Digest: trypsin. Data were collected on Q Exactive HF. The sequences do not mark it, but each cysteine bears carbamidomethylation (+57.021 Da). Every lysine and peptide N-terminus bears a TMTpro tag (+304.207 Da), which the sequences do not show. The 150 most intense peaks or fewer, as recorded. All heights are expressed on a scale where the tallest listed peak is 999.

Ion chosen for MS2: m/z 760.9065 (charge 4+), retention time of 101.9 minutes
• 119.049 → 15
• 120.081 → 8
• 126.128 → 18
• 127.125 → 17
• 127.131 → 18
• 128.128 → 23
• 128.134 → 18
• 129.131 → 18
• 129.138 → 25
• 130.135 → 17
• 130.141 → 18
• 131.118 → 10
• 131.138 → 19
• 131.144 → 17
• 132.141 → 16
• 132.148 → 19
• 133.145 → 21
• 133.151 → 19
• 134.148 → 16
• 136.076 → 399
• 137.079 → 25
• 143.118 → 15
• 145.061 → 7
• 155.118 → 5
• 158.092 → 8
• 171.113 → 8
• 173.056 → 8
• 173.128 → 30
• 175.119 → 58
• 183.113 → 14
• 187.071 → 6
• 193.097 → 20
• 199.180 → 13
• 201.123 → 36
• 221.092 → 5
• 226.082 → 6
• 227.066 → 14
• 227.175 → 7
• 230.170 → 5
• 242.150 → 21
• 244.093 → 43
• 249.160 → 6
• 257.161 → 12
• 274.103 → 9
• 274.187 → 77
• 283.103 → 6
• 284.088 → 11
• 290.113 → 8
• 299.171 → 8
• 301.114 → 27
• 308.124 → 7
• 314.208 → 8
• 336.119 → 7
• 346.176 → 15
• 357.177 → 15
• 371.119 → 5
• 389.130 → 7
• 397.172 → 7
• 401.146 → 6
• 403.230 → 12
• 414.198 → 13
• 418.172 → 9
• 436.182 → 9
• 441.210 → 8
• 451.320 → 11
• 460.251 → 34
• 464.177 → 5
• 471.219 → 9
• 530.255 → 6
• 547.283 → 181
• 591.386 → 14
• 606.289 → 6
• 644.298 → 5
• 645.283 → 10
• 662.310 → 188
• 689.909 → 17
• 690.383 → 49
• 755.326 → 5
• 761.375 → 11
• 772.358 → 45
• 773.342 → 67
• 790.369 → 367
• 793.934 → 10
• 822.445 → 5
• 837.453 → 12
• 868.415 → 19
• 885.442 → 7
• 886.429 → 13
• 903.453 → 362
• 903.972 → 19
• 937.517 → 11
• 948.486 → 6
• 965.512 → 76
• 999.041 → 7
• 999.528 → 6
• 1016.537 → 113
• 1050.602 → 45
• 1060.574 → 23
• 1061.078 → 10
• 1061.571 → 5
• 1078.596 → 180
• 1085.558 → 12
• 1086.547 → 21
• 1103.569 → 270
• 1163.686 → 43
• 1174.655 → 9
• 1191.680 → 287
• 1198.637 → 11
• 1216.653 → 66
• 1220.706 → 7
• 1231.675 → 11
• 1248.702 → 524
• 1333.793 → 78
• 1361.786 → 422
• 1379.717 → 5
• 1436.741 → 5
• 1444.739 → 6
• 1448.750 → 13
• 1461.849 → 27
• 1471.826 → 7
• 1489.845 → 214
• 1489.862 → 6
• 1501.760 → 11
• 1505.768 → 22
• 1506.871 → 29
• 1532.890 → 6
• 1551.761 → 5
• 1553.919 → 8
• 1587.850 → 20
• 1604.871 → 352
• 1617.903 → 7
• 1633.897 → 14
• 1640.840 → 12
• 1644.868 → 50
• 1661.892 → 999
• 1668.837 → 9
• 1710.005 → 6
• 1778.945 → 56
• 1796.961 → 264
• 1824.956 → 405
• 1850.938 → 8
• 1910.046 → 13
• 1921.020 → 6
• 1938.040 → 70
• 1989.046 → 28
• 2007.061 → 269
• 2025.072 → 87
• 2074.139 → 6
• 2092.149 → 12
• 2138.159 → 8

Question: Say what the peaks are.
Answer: [(175.119, "y1"), (274.187, "y2"), (403.230, "y3"), (460.251, "y4"), (547.283, "y5"), (662.310, "y6"), (790.369, "y7"), (903.453, "y8"), (1016.537, "y9"), (1103.569, "y10"), (1216.653, "y11"), (1379.717, "y12"), (1436.741, "y13"), (1551.761, "y14"), (690.383, "b3"), (837.453, "b4"), (965.512, "b5"), (1078.596, "b6"), (1191.680, "b7"), (1248.702, "b8"), (1361.786, "b9"), (1489.845, "b10"), (1604.871, "b11"), (1661.892, "b12"), (1824.956, "b13"), (1938.040, "b14"), (2025.072, "b15"), (2138.159, "b16"), (158.092, "y1-17"), (257.161, "y2-17"), (530.255, "y5-17"), (644.298, "y6-18"), (645.283, "y6-17"), (772.358, "y7-18"), (773.342, "y7-17"), (885.442, "y8-18"), (886.429, "y8-17"), (1085.558, "y10-18"), (1086.547, "y10-17"), (1198.637, "y11-18"), (948.486, "b5-17"), (1174.655, "b7-17"), (1231.675, "b8-17"), (1471.826, "b10-18"), (1587.850, "b11-17"), (793.934, "b11-18^2"), (1644.868, "b12-17"), (822.445, "b12-18^2"), (903.972, "b13-18^2"), (1921.020, "b14-17"), (2007.061, "b15-18"), (937.517, "a5"), (1050.602, "a6"), (1163.686, "a7"), (1220.706, "a8"), (1333.793, "a9"), (1461.849, "a10"), (1633.897, "a12"), (1796.961, "a13"), (1910.046, "a14"), (143.118, "IG-28 internal"), (145.061, "SG internal"), (171.113, "IG internal"), (173.056, "DG internal"), (173.128, "LS-28 internal"), (183.113, "LS-18 internal"), (187.071, "GE internal"), (193.097, "GY-28 internal"), (199.180, "LI-28 internal"), (201.123, "LS internal"), (221.092, "GY internal"), (227.175, "LI internal"), (242.150, "QL internal"), (244.093, "QD internal"), (274.103, "SGE internal"), (299.171, "GIQ internal"), (301.114, "QDG internal"), (314.208, "LSL internal"), (336.119, "DGY internal"), (357.177, "IQD internal"), (389.130, "DSGE internal"), (414.198, "GIQD internal"), (464.177, "QDGY internal"), (120.081, "immonium F"), (136.076, "immonium Y"), (126.128, "reporter ion"), (127.125, "reporter ion"), (127.131, "reporter ion"), (128.128, "reporter ion"), (128.134, "reporter ion"), (129.131, "reporter ion"), (129.138, "reporter ion"), (130.135, "reporter ion"), (130.141, "reporter ion"), (131.138, "reporter ion"), (131.144, "reporter ion"), (132.141, "reporter ion"), (132.148, "reporter ion"), (133.145, "reporter ion"), (133.151, "reporter ion"), (134.148, "reporter ion"), (137.079, "immonium Y 13C")]

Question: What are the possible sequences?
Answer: RNDFQLIGIQDGYLSLLQDSGEVR - 0.99

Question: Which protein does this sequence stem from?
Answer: Eukaryotic translation initiation factor 5A-1 (Eif5a, Q3T1J1), residues 86 to 109; it is shared, with other genes numbering 1.

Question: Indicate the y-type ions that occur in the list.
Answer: y1, y2, y3, y4, y5, y6, y7, y8, y9, y10, y11, y12, y13 and y14.

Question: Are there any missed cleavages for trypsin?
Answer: 1 missed, following R1.

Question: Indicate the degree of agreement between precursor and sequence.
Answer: m/z calculated: 760.9060. Resulting error: +0.6 ppm.